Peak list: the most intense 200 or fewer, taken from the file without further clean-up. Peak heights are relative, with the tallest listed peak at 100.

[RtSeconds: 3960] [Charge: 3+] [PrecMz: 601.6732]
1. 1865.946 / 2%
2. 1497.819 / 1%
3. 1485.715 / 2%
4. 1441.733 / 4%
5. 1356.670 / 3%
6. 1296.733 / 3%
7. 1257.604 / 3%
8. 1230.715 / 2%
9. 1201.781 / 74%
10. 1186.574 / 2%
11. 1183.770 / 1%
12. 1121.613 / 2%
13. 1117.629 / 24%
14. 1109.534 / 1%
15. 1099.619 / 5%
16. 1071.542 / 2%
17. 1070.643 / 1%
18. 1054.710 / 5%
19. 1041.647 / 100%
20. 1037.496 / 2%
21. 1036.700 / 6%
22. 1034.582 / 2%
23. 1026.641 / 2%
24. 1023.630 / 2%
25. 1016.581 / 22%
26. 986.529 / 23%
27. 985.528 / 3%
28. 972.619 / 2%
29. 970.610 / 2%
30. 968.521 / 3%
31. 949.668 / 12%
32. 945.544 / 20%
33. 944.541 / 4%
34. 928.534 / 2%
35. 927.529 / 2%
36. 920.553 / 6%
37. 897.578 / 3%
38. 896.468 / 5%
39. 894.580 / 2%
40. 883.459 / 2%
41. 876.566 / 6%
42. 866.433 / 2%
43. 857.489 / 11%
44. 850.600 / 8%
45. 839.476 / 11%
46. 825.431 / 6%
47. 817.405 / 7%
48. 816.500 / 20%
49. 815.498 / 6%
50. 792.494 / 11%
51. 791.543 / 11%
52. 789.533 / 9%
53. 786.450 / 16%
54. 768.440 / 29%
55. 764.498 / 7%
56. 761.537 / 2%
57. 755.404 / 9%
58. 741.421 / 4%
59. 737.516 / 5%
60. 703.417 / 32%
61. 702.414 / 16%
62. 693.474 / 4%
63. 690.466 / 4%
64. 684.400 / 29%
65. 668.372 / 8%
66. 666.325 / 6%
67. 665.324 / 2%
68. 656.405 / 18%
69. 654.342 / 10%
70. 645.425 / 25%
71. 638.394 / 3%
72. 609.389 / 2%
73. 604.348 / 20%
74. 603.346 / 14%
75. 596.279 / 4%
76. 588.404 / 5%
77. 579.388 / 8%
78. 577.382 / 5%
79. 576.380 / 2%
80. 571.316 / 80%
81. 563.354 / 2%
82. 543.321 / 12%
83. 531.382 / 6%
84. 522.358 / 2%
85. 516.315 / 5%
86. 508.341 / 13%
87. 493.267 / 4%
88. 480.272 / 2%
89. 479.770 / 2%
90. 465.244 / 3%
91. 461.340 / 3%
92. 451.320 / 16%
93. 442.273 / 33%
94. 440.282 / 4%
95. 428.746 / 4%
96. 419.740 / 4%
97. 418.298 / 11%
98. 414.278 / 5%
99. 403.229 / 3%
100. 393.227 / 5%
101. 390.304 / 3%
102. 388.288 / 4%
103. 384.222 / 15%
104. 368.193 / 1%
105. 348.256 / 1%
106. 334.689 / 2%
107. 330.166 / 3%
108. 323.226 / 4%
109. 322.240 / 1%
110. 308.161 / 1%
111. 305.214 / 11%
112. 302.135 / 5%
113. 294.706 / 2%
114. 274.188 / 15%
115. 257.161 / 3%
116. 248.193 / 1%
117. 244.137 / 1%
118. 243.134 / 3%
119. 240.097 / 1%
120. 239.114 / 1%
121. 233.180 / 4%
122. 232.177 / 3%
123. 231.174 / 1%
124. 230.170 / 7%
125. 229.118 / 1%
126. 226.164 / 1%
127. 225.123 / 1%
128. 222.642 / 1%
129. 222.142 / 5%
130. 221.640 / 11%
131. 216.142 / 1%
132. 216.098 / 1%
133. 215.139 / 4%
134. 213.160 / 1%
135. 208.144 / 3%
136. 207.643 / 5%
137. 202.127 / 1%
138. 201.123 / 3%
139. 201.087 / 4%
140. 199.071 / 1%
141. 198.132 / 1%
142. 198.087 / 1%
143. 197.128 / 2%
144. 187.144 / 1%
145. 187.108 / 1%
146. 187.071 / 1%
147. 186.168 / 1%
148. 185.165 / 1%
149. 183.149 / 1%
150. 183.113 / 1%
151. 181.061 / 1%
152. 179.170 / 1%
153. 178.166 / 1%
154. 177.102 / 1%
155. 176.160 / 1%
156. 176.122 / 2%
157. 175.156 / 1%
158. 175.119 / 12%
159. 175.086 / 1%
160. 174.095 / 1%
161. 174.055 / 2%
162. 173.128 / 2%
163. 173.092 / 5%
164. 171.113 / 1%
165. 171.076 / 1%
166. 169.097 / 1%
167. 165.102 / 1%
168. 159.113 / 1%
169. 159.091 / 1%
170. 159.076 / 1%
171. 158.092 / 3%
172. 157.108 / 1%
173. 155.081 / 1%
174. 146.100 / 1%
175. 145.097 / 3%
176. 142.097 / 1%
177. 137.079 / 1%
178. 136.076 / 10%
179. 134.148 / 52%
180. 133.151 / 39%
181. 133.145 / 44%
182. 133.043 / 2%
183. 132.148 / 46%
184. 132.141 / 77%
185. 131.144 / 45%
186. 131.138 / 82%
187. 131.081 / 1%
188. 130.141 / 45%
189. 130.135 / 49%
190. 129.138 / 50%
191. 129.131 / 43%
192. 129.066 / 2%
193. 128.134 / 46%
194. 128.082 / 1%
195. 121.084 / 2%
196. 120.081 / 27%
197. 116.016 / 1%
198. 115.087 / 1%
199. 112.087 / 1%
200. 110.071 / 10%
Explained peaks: 120.081: imm F, 121.084: imm F M+1, 128.134: reporter ion, 129.131: reporter ion, 129.138: reporter ion, 130.135: reporter ion, 130.141: reporter ion, 131.138: reporter ion, 131.144: reporter ion, 132.141: reporter ion, 132.148: reporter ion, 133.043: imm C(cam), 133.145: reporter ion, 133.151: reporter ion, 134.148: reporter ion, 226.164: y1++, 305.214: intact tag, 334.689: y3++, 390.304: a1, 418.298: b1, 451.320: y1, 508.341: y2, 531.382: b2, 588.404: b3, 645.425: b4, 668.372: y3, 755.404: y4, 764.498: a5, 792.494: b5, 866.433: y5-NH3, 883.459: y5, 920.553: b6, 1117.629: b8-H2O
Top candidate: (tmtpro)-LLGGFQQSC(cam)GK(tmtpro) (90%)
Modified residues: a TMTpro tag on the N-terminus, carbamidomethylation on C9 and a TMTpro tag on K11
Theoretical neutral mass: 1802.0006 Da
Mass error: -1.6 ppm
Explained intensity: 44%
Backbone bonds with an ion: 10 of 10
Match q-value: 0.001
Protein match: Guanine nucleotide-binding protein-like 3 (Gnl3, Q811S9)
Protein positions: 238-248
Organism: Rattus norvegicus
Order not fixed by the main ion series: none
Apparently also in the isolation window: (tmtpro)-HEITAEIVSLEVR [z=3] - 175.119: y1, 274.188: y2, 403.229: y3, 516.315: y4, 571.316: b2, 603.346: y5, 684.400: b3, 702.414: y6, 815.498: y7, 944.541: y8, 985.528: b6

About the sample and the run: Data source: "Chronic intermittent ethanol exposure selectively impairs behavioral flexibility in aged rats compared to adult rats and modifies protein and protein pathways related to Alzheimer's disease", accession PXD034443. Organism of origin: Rattus norvegicus. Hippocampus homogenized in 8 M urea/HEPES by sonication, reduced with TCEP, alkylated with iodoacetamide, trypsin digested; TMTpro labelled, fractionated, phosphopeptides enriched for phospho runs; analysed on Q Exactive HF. The sample: material: hippocampus; time: aged (70 weeks old at start); tmt mix: ethanol gavage and water gavage rats; fraction: 20. Digest: trypsin. MS used: Q Exactive HF.